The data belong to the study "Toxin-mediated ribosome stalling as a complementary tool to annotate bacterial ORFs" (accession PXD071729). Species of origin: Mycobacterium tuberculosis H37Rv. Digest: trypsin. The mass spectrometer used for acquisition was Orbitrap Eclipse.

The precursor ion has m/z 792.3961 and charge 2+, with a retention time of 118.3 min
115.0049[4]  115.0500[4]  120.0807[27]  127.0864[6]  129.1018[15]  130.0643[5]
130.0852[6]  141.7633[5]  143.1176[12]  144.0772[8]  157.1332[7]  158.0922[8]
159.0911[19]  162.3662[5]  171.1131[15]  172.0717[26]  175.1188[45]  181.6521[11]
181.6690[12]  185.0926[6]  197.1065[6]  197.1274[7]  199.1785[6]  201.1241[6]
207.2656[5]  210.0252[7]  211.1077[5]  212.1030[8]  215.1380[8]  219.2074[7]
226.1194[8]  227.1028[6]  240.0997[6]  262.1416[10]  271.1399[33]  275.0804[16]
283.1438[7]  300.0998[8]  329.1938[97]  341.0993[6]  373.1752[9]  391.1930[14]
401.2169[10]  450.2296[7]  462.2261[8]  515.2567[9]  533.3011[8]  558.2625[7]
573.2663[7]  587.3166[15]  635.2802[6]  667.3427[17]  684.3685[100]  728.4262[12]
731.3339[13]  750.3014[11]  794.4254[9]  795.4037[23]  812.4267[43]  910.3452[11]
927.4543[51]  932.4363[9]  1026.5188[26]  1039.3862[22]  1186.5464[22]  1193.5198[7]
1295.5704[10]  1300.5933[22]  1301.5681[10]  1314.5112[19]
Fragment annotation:
| m/z | ion |
|---|---|
| 684.3685 | y6 |
| 927.4543 | y8 |
| 175.1188 | y1 |
| 812.4267 | y7 |
| 1026.5188 | y9 |
| 795.4037 | y7-17 |
| 1300.5933 | y11 |
| 1186.5464 | y10 |
| 667.3427 | y6-17 |
| 275.0804 | NC[Carbamidomethyl] internal |
| 587.3166 | y5 |
| 171.1131 | b2 |
| 391.1930 | y3 |
| 143.1176 | a2 |
| 794.4254 | y7-18 |
| 226.1194 | QP internal |
| 158.0922 | y1-17 |
| 197.1274 | PV internal |
| 558.2625 | b5 |
| 201.1241 | VT internal |
Putative peptide: VAINC[Carbamidomethyl]VDQPPVTDR
ID confidence: 99%
Monoisotopic mass: 1582.7773 Da | Backbone bonds with an ion: 10 of 13 | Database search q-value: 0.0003 | Neutral mass: 1582.778 Da